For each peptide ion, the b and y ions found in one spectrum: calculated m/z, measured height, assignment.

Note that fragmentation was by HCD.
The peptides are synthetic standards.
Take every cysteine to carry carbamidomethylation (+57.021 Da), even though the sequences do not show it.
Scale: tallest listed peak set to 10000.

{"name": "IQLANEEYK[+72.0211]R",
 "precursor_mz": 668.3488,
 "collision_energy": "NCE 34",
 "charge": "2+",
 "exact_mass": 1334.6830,
 "mass_to_charge": [175.12, 242.15, 355.23, 375.24, 538.30, 667.34, 796.38, 910.43, 981.46, 1094.55, 1222.61],
 "int": [10000, 6748, 1087, 844, 1234, 2083, 1030, 2773, 5254, 9780, 572],
 "label": ["y1", "b2", "b3", "y2", "y3", "y4", "y5", "y6", "y7", "y8", "y9"]}

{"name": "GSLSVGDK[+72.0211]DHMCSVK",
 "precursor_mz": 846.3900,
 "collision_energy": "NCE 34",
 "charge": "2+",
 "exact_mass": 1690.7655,
 "mass_to_charge": [145.06, 147.11, 246.18, 258.14, 333.21, 345.18, 444.25, 624.77, 1068.50, 1199.54, 1248.53],
 "int": [2883, 7515, 2612, 4712, 3787, 10000, 811, 931, 1368, 1324, 5977],
 "label": ["b2", "y1", "y2", "b3", "y3", "b4", "b5", "y10++", "b10", "b11", "y10"]}

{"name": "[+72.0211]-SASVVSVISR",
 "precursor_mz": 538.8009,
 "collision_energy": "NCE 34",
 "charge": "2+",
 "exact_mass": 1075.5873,
 "mass_to_charge": [160.06, 175.12, 231.10, 262.15, 318.13, 330.71, 375.24, 417.20, 474.30, 516.27, 561.34, 660.40, 759.47, 846.50, 917.54],
 "int": [629, 1081, 892, 640, 1543, 87, 995, 829, 945, 237, 5405, 10000, 2319, 2190, 194],
 "label": ["b1", "y1", "b2", "y2", "b3", "y6++", "y3", "b4", "y4", "b5", "y5", "y6", "y7", "y8", "y9"]}

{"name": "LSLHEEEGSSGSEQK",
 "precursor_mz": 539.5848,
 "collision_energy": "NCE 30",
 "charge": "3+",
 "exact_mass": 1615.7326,
 "mass_to_charge": [147.11, 201.12, 274.64, 275.17, 318.15, 355.18, 361.67, 404.21, 419.70, 448.21, 451.27, 491.25, 491.73, 548.27, 580.31, 635.30, 652.27, 708.82, 709.35, 722.33, 752.33, 779.35, 838.39, 895.42, 908.40, 982.45, 1037.44, 1166.48],
 "int": [1400, 1500, 300, 2000, 1801, 700, 300, 600, 1000, 1300, 1000, 2900, 300, 9800, 1400, 10000, 3000, 2000, 3601, 3201, 6401, 4199, 2300, 3799, 1200, 1100, 800, 1300],
 "label": ["y1", "b2", "y5++", "y2", "y6++", "b6++", "y7++", "y3", "b7++", "b8++", "b4", "y4", "b9++", "y5", "b5", "y6", "y12++", "y13++", "b6", "y7", "y14++", "y8", "b7", "b8", "y9", "b9", "y10", "y11"]}

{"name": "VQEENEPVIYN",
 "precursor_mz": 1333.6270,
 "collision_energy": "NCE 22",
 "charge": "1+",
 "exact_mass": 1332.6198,
 "mass_to_charge": [357.18, 409.21, 486.22, 600.26, 605.33, 729.30, 734.37, 826.36, 848.41, 925.43, 977.46, 1038.51, 1106.50, 1201.57],
 "int": [100, 200, 200, 600, 10000, 5801, 900, 500, 600, 4600, 400, 7700, 500, 3999],
 "label": ["b3", "y3", "b4", "b5", "y5", "b6", "y6", "b7", "y7", "b8", "y8", "b9", "y9", "b10"]}

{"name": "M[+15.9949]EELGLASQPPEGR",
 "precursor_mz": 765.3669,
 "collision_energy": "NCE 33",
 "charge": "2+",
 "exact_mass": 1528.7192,
 "mass_to_charge": [175.12, 232.14, 277.09, 406.13, 458.24, 519.21, 555.29, 576.23, 683.35, 689.32, 770.38, 841.42, 954.50, 1011.52, 1124.61, 1253.65],
 "int": [2654, 1729, 3999, 5220, 1113, 767, 10000, 942, 755, 406, 3918, 5054, 1871, 8774, 3201, 1716],
 "label": ["y1", "y2", "b2", "b3", "y4", "b4", "y5", "b5", "y6", "b6", "y7", "y8", "y9", "y10", "y11", "y12"]}

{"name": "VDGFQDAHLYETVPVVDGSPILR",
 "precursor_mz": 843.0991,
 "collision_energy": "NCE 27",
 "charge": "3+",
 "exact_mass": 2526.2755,
 "mass_to_charge": [175.12, 215.10, 272.12, 419.19, 498.34, 526.81, 573.76, 576.34, 585.37, 638.29, 642.39, 688.81, 738.34, 757.42, 856.49, 870.37, 955.56, 983.46, 1052.61, 1146.52, 1157.10, 1275.56, 1376.61, 1475.68],
 "int": [200, 300, 300, 100, 600, 7002, 200, 200, 200, 600, 2000, 1600, 200, 2200, 3201, 300, 700, 500, 10000, 500, 100, 500, 800, 1600],
 "label": ["y1", "b2", "b3", "b4", "y4", "y10++", "b10++", "y11++", "y5", "b11++", "y6", "b12++", "b13++", "y7", "y8", "b8", "y9", "b9", "y10", "b10", "y21++", "b11", "b12", "b13"]}

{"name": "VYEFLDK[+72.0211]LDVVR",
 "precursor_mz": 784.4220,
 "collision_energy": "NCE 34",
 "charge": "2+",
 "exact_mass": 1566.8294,
 "mass_to_charge": [175.12, 263.14, 274.19, 373.26, 392.18, 401.25, 484.24, 488.28, 515.30, 539.25, 601.37, 652.33, 767.36, 801.48, 916.51, 1029.59, 1176.66, 1195.59, 1294.66, 1305.70, 1468.77],
 "int": [3030, 5493, 1065, 3281, 3022, 247, 156, 2534, 283, 471, 3003, 191, 172, 6094, 10000, 7505, 7798, 663, 394, 6704, 749],
 "label": ["y1", "b2", "y2", "y3", "b3", "y6++", "b7++", "y4", "y8++", "b4", "y5", "b5", "b6", "y6", "y7", "y8", "y9", "b9", "b10", "y10", "y11"]}

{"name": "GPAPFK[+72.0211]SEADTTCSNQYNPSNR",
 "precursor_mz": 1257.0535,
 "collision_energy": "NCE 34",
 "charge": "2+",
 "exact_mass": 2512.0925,
 "mass_to_charge": [155.08, 175.12, 226.12, 323.17],
 "int": [4839, 10000, 4788, 4443],
 "label": ["b2", "y1", "b3", "b4"]}

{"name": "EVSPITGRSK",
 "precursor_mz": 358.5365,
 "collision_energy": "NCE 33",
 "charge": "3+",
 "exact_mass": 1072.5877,
 "mass_to_charge": [147.11, 224.14, 229.12, 234.14, 274.66, 331.20, 379.73, 423.25, 447.27, 548.32, 661.40, 758.45],
 "int": [200, 100, 200, 100, 800, 500, 1899, 500, 1700, 10000, 4600, 400],
 "label": ["y1", "y4++", "b2", "y2", "y5++", "y6++", "y7++", "y8++", "y4", "y5", "y6", "y7"]}